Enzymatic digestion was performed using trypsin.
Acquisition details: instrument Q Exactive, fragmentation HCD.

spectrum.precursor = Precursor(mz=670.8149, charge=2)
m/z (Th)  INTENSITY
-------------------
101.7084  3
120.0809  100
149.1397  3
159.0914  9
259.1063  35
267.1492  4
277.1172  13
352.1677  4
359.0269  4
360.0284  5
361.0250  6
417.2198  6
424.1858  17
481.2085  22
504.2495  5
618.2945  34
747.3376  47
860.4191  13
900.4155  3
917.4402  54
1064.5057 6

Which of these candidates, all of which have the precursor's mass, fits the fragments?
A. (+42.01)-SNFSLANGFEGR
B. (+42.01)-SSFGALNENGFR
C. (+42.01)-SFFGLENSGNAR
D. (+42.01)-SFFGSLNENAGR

The answer is C, (+42.01)-SFFGLENSGNAR. Matched b and y ion counts: 0 for A, 0 for B, 10 for C and 7 for D.

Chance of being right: 99%
Assignments:
ion	m/z
Imm-F	120.0809
b2-18	259.1063
b2	277.1172
y4	417.2198
b3	424.1858
b4	481.2085
y5	504.2495
y6	618.2945
y7	747.3376
y8	860.4191
y9-17	900.4155
y9	917.4402
y10	1064.5057